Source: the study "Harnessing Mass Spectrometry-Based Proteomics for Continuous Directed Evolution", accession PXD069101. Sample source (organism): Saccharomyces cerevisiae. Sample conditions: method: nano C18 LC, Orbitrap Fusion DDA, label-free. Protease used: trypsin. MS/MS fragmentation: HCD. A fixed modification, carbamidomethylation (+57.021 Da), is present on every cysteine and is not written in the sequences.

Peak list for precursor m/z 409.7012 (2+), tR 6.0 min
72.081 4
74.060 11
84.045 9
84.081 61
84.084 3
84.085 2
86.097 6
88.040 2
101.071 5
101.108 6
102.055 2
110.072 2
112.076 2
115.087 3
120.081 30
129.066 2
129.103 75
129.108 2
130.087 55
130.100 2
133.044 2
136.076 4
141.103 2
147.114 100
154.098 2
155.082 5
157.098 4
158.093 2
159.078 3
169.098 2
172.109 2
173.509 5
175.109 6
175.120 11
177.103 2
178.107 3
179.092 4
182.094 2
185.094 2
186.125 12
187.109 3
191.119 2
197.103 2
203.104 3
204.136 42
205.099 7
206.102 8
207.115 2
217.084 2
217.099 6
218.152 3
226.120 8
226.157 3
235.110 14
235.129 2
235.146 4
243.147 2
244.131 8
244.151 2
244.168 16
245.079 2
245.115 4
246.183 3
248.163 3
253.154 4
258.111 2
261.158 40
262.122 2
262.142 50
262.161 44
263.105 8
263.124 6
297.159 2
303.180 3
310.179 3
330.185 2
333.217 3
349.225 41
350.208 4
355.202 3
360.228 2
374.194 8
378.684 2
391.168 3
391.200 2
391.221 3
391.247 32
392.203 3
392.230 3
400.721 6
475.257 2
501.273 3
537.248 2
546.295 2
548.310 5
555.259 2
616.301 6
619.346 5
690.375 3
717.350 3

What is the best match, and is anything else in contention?
TTDEQPK (0.98)

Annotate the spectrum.
m/z 74.060: a1
m/z 84.045: immonium E-H2O
m/z 84.081: immonium K-NH3
m/z 88.040: immonium D
m/z 101.071: immonium Q
m/z 101.108: immonium K
m/z 102.055: immonium E
m/z 129.103: y1-H2O
m/z 130.087: y1-NH3
m/z 147.114: y1
m/z 175.109: a2
m/z 185.094: b2-H2O
m/z 203.104: b2
m/z 226.157: y2-H2O
m/z 244.168: y2
m/z 355.202: y3-NH3
m/z 501.273: y4
m/z 616.301: y5
m/z 717.350: y6